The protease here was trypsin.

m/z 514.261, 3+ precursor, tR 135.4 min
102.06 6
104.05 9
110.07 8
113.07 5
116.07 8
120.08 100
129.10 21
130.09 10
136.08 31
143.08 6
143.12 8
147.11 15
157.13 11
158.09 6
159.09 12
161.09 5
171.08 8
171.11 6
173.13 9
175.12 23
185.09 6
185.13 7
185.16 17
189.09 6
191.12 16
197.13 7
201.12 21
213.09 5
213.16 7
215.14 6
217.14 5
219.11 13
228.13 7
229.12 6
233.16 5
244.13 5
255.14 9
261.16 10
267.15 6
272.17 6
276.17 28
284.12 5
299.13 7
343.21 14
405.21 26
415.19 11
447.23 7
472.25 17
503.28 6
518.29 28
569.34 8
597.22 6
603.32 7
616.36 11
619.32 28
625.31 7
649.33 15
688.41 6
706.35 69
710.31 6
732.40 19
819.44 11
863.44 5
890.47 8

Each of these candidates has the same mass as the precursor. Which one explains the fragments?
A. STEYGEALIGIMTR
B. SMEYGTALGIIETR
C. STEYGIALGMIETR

C fits best. Ion matches (b and y): 3 for A, 5 for B and 9 for C.

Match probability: 0.99
Identified fragments:
mz,ion
102.06,imm(E)
104.05,imm(M)
136.08,imm(Y)
158.09,y_1-NH3
161.09,a_2
171.08,b_2-H2O
175.12,y_1
189.09,b_2
276.17,y_2
405.21,y_3
518.29,y_4
603.32,y_11-H2O 2+
649.33,y_5
706.35,y_6
819.44,y_7
890.47,y_8